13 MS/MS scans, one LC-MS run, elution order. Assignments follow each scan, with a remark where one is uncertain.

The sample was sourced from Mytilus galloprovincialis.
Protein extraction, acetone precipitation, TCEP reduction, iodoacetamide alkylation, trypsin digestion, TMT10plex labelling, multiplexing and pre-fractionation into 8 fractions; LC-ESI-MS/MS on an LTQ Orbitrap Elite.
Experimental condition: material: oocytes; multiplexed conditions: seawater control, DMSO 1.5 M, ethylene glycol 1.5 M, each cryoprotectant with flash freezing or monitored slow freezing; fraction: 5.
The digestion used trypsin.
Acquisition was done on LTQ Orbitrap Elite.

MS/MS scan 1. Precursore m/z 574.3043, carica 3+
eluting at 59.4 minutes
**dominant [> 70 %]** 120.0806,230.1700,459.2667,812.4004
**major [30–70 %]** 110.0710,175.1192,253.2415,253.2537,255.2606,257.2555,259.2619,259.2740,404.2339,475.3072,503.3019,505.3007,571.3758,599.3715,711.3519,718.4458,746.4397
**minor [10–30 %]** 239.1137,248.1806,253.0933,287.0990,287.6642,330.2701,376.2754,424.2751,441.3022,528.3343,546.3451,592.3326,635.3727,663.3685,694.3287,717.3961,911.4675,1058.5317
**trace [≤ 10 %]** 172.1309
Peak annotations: 175.12 = y(1) +R; 459.27 = y(4) +GNL; 711.35 = y(6) +HD; 812.40 = y(7) +T; 911.47 = y(8) +V; 1058.53 = y(9) +F; 505.30 = b(2) +K(tmt)M(ox); 592.33 = b(3) +S; 663.37 = b(4) +A; 694.33 = y(6)-NH3; 441.30 = b(2)-CH4SO; 528.33 = b(3)-CH4SO; 287.66 = b(3)-H2O^2; 599.37 = b(4)-CH4SO; 746.44 = b(5)-CH4SO; 330.27 = a(1); 635.37 = a(4); 287.10 = internal-DGN; 110.07 = imm. H; 120.08 = imm. F; 230.17 = cleaved tag
Putative peptide: K(tmt)M(ox)SAFVTHDGNLR (0.95)
Intensity explained: 56%
Cleavages seen: 8 of 12

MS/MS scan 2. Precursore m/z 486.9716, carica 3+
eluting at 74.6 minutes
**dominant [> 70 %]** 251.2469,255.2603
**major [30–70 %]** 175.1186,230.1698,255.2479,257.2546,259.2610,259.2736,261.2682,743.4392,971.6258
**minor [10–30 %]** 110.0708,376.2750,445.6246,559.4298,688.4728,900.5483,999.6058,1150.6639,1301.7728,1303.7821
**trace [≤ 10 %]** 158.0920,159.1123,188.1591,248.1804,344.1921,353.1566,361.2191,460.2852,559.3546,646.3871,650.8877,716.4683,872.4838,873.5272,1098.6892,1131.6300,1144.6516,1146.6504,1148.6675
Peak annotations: 175.12 = y(1) +R; 361.22 = y(3) +SV; 460.29 = y(4) +V; 559.35 = y(5) +V; 646.39 = y(6) +S; 743.44 = y(7) +P; 872.48 = y(8) +E; 716.47 = b(2) +(tmt)-K(tmt)E; 900.55 = b(4) +PS; 1098.69 = b(6) +VV; 158.09 = y(1)-NH3; 344.19 = y(3)-NH3; 559.43 = a(1); 688.47 = a(2); 230.17 = cleaved tag
Putative peptide: (tmt)-K(tmt)EPSVVSVR (0.99)
Intensity explained: 27%
Cleavages seen: 7 of 8
Protein: Hemicentin (MGAL_10B047027, A0A8B6FU41)
Species: Mytilus galloprovincialis

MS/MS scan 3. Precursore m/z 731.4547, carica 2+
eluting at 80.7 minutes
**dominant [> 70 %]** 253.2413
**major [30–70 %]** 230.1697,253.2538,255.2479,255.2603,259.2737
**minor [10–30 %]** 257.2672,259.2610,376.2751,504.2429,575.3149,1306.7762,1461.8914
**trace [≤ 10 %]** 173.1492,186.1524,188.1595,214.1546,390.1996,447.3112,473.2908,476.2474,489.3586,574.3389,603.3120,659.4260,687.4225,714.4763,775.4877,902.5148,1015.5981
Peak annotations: 376.28 = y(1) +K(tmt); 447.31 = y(2) +A; 775.49 = y(5) +TNI; 473.29 = b(2) +K(tmt)D; 574.34 = b(3) +T; 687.42 = b(4) +L; 902.51 = b(6) +TN; 1015.60 = b(7) +I; 659.43 = a(4); 230.17 = cleaved tag
Putative peptide: K(tmt)DTLTNIAK(tmt) (0.60); or (tmt)-KDTLTNIAK(tmt) (0.30)
The site of the modification is ambiguous.
Protein: Oligomycin sensitivity conferral protein (MGAL_10B052237, A0A8B6F8A8)
Species: Mytilus galloprovincialis

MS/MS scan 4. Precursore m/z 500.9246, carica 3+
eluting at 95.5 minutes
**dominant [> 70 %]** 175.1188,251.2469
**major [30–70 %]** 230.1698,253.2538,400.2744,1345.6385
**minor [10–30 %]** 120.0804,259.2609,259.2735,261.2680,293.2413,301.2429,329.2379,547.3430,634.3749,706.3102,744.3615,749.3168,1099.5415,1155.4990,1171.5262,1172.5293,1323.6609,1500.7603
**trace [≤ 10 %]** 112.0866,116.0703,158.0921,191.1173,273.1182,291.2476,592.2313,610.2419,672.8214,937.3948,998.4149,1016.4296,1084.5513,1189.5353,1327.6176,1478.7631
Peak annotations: 175.12 = y(1) +R; 1172.53 = y(11); 329.24 = b(1) +(tmt)-V; 400.27 = b(2) +A; 547.34 = b(3) +F; 634.37 = b(4) +S; 158.09 = y(1)-NH3; 749.32 = y(7)-NH3; 937.39 = y(9)-NH3; 1155.50 = y(11)-NH3; 301.24 = a(1); 1500.76 = parent; 592.23 = internal-PGSNVD(na); 112.09 = imm. R-NH3; 120.08 = imm. F; 230.17 = cleaved tag
Putative peptide: (tmt)-VAFSTPGSNVDR plus a sodium ion in place of a proton (+21.982 Da), site not determined (0.40); or something else (0.60)

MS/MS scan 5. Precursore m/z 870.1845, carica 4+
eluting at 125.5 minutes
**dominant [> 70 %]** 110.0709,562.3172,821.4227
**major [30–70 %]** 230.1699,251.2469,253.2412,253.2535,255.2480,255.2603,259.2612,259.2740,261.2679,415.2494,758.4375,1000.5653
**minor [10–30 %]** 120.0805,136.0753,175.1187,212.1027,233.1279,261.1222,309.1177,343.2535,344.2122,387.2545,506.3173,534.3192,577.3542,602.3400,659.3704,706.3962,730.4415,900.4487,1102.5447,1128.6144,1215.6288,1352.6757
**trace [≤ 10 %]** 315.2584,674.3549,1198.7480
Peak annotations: 175.12 = y(1) +R; 674.35 = y(6); 900.45 = y(8) +PE; 1102.54 = y(10) +TT; 1215.63 = y(11) +L; 343.25 = b(1) +(tmt)-I; 506.32 = b(2) +Y; 577.35 = b(3) +A; 706.40 = b(4) +E; 821.42 = b(5) +D; 315.26 = a(1); 110.07 = imm. H; 120.08 = imm. F; 136.08 = imm. Y; 230.17 = cleaved tag
Putative peptide: (tmt)-IYAEDPNNAFMPGAGPLHHLTTPEASQNVR as its M+1 isotope (0.90)
Intensity explained: 39%
Cleavages seen: 10 of 29
Protein: 3-methylcrotonyl-CoA carboxylase alpha subunit (MGAL_10B020298, A0A8B6HQN1)
Species: Mytilus galloprovincialis

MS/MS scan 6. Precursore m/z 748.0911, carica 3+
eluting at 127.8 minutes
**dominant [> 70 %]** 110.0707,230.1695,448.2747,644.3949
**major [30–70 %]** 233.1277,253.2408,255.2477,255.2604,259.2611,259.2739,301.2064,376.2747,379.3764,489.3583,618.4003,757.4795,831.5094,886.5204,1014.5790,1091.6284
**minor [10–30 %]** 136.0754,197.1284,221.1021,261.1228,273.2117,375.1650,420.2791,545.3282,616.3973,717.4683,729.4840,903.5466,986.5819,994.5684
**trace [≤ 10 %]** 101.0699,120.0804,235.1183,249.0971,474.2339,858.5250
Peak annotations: 376.27 = y(1) +K(tmt); 489.36 = y(2) +I; 618.40 = y(3) +E; 717.47 = y(4) +V; 831.51 = y(5) +N; 994.57 = y(6) +Y; 1091.63 = y(7) +P; 301.21 = b(1) +(tmt)-A; 448.27 = b(2) +F; 545.33 = b(3) +P; 644.39 = b(4) +V; 757.48 = b(5) +I; 886.52 = b(6) +E; 1014.58 = b(7) +Q; 273.21 = a(1); 420.28 = a(2); 616.40 = a(4); 729.48 = a(5); 858.53 = a(6); 986.58 = a(7); 197.13 = internal-PV; 233.13 = internal-PY-CO; 235.12 = internal-HP; 261.12 = internal-PY; 375.17 = internal-PYN; 474.23 = internal-PYNV; 101.07 = imm. Q; 110.07 = imm. H; 120.08 = imm. F; 136.08 = imm. Y; 230.17 = cleaved tag
Putative peptide: (tmt)-AFPVIEQHPYNVEIK(tmt) (0.99)
Intensity explained: 74%
Cleavages seen: 14 of 14
Protein: Vitellogenin (MGAL_10B083961, A0A8B6F3S5)
Species: Mytilus galloprovincialis

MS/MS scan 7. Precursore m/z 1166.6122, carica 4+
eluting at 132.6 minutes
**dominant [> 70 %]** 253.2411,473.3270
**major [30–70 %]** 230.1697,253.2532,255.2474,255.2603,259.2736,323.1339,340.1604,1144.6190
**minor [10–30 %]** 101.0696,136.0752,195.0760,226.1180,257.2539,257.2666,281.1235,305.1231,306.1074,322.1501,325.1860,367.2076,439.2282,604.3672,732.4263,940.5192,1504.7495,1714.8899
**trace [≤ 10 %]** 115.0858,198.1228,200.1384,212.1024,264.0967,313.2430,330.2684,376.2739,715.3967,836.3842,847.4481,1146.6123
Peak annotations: 376.27 = y(1) +K(tmt); 473.33 = y(2) +P; 604.37 = y(3) +M; 732.43 = y(4) +Q; 847.45 = y(5) +D; 1144.62 = y(8) +PSL; 1714.89 = y(13); 212.10 = b(2) +NP; 340.16 = b(3) +Q; 439.23 = b(4) +V; 715.40 = y(4)-NH3; 195.08 = b(2)-NH3; 322.15 = b(3)-H2O; 323.13 = b(3)-NH3; 198.12 = internal-PQ-CO; 226.12 = internal-PQ; 325.19 = internal-PQV; 101.07 = imm. Q; 136.08 = imm. Y; 230.17 = cleaved tag
Putative peptide: NPQVYTNGLQADVHDK(tmt)PDQLEK(tmt)PLTMQPSLDQMPK(tmt) (0.90)
Intensity explained: 55%
Cleavages seen: 10 of 34
Protein: Vitellogenin (MGAL_10B083961, A0A8B6F3S5)
Species: Mytilus galloprovincialis

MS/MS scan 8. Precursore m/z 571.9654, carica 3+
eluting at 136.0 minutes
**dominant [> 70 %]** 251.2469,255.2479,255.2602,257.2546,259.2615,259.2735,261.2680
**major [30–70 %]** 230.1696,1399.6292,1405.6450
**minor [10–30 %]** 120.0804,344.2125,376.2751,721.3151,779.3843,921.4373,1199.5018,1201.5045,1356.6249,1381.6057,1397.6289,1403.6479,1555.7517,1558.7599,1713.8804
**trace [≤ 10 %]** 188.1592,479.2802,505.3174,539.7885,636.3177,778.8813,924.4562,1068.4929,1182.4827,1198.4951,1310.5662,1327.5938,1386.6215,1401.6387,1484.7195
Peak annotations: none made
Putative peptide: unidentified

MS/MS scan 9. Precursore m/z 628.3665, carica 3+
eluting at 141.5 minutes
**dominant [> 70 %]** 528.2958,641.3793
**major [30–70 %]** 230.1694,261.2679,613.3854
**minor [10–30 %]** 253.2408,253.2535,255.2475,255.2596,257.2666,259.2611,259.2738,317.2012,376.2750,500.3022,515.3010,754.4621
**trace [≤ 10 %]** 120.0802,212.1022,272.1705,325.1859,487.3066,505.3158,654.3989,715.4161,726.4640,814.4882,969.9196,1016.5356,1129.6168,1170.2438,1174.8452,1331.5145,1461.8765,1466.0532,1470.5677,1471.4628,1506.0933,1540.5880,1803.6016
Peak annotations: 376.28 = y(1) +K(tmt); 505.32 = y(2) +E; 715.42 = y(4) +N(-nh3)I; 814.49 = y(5) +V; 1016.54 = y(7) +SD; 1129.62 = y(8) +L; 317.20 = b(1) +(tmt)-S; 528.30 = b(3) +PN; 641.38 = b(4) +I; 754.46 = b(5) +I; 487.31 = y(2)-H2O; 500.30 = a(3); 613.39 = a(4); 726.46 = a(5); 212.10 = internal-PN; 325.19 = internal-PNI; 230.17 = cleaved tag
Putative peptide: (tmt)-SPNIILSDVN(-nh3)IEK(tmt) (0.70); or something else (0.30)

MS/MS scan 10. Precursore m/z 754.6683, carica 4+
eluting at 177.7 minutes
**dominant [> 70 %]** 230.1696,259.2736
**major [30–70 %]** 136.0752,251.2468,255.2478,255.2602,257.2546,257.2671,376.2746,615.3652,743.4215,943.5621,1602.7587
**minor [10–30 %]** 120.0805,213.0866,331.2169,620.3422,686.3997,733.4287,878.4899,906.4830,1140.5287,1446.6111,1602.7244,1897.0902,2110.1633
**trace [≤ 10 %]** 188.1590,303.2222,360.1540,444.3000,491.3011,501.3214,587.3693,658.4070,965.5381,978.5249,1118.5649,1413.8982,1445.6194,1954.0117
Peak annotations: 376.27 = y(1) +K(tmt); 491.30 = y(2) +D; 620.34 = y(3) +E; 733.43 = y(4) +L; 943.56 = y(6) +PI; 1413.90 = y(8) +IK(tmt); 2110.16 = y(14); 331.22 = b(1) +(tmt)-T; 444.30 = b(2) +I; 501.32 = b(3) +G; 615.37 = b(4) +N; 686.40 = b(5) +A; 743.42 = b(6) +G; 906.48 = b(7) +Y; 1602.76 = b(13); 303.22 = a(1); 587.37 = a(4); 658.41 = a(5); 878.49 = a(7); 120.08 = imm. F; 136.08 = imm. Y; 230.17 = cleaved tag
Putative peptide: (tmt)-TIGNAGYPDFISDIK(tmt)PILEDK(tmt), carrying a sodium ion in place of a proton (+21.982 Da) at an undetermined site (0.90)
Protein: Vitellogenin (MGAL_10B083961, A0A8B6F3S5)
Species: Mytilus galloprovincialis

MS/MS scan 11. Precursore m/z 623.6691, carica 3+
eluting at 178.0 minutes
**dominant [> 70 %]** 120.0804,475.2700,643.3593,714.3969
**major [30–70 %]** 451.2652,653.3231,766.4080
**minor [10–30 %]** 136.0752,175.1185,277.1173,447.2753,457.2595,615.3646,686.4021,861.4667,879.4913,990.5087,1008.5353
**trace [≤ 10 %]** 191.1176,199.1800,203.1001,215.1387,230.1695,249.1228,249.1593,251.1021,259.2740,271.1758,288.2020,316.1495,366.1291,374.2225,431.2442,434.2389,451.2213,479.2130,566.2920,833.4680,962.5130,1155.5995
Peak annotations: 175.12 = y(1) +R; 288.20 = y(2) +I; 451.27 = y(3) +Y; 566.29 = y(4) +D; 653.32 = y(5) +S; 766.41 = y(6) +L; 879.49 = y(7) +I; 1008.54 = y(8) +E; 1155.60 = y(9) +F; 374.22 = b(2) +(tmt)-SG; 475.27 = b(3) +T; 643.36 = b(5) +PA; 714.40 = b(6) +A; 861.47 = b(7) +F; 990.51 = b(8) +E; 271.18 = y(2)-NH3; 434.24 = y(3)-NH3; 431.24 = y(7)-H2O^2; 457.26 = b(3)-H2O; 447.28 = a(3); 615.36 = a(5); 686.40 = a(6); 833.47 = a(7); 962.51 = a(8); 249.12 = internal-FE-CO; 277.12 = internal-FE; 316.15 = internal-LSD; 366.13 = internal-SDY; 479.21 = internal-LSDY; 120.08 = imm. F; 136.08 = imm. Y; 230.17 = cleaved tag
Putative peptide: (tmt)-SGTPAAFEILSDYIR (0.99)
Intensity explained: 94%
Cleavages seen: 12 of 14
Protein: Vitellogenin (MGAL_10B083961, A0A8B6F3S5)
Species: Mytilus galloprovincialis

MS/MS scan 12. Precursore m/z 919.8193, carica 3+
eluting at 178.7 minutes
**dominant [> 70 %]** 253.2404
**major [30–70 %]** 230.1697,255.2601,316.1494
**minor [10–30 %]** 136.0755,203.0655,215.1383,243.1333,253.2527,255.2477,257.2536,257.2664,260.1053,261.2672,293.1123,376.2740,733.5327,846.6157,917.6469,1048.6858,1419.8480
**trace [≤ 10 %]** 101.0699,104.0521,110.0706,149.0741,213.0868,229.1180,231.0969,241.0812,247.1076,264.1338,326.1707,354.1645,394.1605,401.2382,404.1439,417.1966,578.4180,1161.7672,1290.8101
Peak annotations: 376.27 = y(1) +K(tmt); 733.53 = y(2) +K(tmt); 846.62 = y(3) +L; 917.65 = y(4) +A; 1048.69 = y(5) +M; 1161.77 = y(6) +L; 1290.81 = y(7) +E; 1419.85 = y(8) +E; 203.07 = b(2) +SD; 316.15 = b(3) +L; 394.16 = internal-YET; 101.07 = imm. Q; 104.05 = imm. M; 136.08 = imm. Y; 230.17 = cleaved tag
Putative peptide: SDLEMQYETLQEELMALK(tmt)K(tmt) (0.99)
Intensity explained: 38%
Cleavages seen: 10 of 18
Protein: Keratin, type I cytoskeletal 9 (KRT9, P35527)
Species: Homo sapiens

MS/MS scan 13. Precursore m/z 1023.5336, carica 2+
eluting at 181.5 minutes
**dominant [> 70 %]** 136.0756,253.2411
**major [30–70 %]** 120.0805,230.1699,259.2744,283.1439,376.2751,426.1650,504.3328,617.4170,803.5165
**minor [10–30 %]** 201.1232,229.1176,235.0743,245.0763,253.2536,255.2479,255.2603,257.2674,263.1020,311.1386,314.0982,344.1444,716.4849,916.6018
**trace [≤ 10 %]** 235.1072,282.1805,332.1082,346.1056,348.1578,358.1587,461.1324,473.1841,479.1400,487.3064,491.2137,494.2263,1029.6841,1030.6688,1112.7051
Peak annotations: 376.28 = y(1) +K(tmt); 504.33 = y(2) +Q; 617.42 = y(3) +I; 716.48 = y(4) +V; 803.52 = y(5) +S; 916.60 = y(6) +L; 1029.68 = y(7) +L; 311.14 = b(2) +YF; 426.17 = b(3) +D; 487.31 = y(2)-NH3; 283.14 = a(2); 201.12 = internal-LS; 229.12 = internal-DL; 235.07 = internal-SM(ox); 235.11 = internal-FD-CO; 245.08 = internal-DE; 263.10 = internal-FD; 314.10 = internal-DES-H2O; 332.11 = internal-DES; 344.14 = internal-DLD; 348.16 = internal-SM(ox)L; 358.16 = internal-LDE; 473.18 = internal-DLDE; 479.14 = internal-DESM(ox); 491.21 = internal-FDLD; 120.08 = imm. F; 136.08 = imm. Y; 230.17 = cleaved tag
Putative peptide: YFDLDESM(ox)LLSVIQK(tmt) (0.99)
Intensity explained: 72%
Cleavages seen: 9 of 14
Protein: Vitellogenin (MGAL_10B083961, A0A8B6F3S5)
Species: Mytilus galloprovincialis